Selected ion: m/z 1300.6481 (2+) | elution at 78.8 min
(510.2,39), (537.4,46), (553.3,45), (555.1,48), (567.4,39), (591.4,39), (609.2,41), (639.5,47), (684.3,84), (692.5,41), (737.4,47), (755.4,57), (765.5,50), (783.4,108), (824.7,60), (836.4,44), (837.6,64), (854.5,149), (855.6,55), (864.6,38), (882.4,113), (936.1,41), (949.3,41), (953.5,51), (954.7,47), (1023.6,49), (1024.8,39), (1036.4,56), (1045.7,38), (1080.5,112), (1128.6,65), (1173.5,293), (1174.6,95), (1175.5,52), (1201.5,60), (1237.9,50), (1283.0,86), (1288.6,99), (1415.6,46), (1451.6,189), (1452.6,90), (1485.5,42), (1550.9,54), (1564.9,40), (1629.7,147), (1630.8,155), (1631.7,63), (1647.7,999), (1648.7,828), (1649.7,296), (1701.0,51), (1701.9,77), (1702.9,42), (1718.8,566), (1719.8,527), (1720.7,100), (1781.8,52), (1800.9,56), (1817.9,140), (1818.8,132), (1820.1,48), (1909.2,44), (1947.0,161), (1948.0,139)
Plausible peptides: {"VVGADLVEVAPVYDHSEQTANTASK": 0.99}
Chemical formula: C112H178N30O41
Calculated monoisotopic mass: 2599.2766 Da
Error: +1.9 ppm
Intensity explained: 75%
Cleavages seen: 14 of 24
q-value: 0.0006
Organism: Thermaerobacillus caldiproteolyticus
Order not fixed by the main ion series: G3-D5, P11-V12, E17-Q18, A20-K25
Explained peaks:
y15: 1647.7
y15 isotope: 1648.7
y16: 1718.8
y16 isotope: 1719.8
y11: 1173.5
y13: 1451.6
y18: 1947.0
y15-H2O isotope: 1630.8
a9: 854.5
y15-H2O: 1629.7
y17: 1817.9
y18 isotope: 1948.0
y17 isotope: 1818.8
b9: 882.4
y20 2+: 1080.5
b8: 783.4
y12: 1288.6
y11 isotope: 1174.6
y13 isotope: 1452.6
y21-H2O 2+: 1128.6
y23 2+: 1201.5
a8: 755.4
y10: 1036.4
y17-NH3: 1800.9
b10: 953.5
b8-H2O: 765.5
y19 2+: 1023.6
b6-H2O: 537.4
y7: 692.5
y9: 949.3
b15: 1564.9
y6: 591.4
b9-H2O: 864.6

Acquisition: Taxonomy: Thermaerobacillus caldiproteolyticus. Experimental condition: strain: 1A02591; material: culture supernatant (secretome); medium: casein medium (0.3% casein, 0.2% yeast extract, artificial seawater, pH 7.5); time: 12 h growth at 55°C; extract: TCA/acetone precipitated proteins, trypsin digest; genome: JAEILW000000000. Cleavage enzyme: trypsin. Note that the data were acquired on LTQ Orbitrap Elite with CID fragmentation. Fragments were measured at unit resolution, so match them within 0.5 m/z.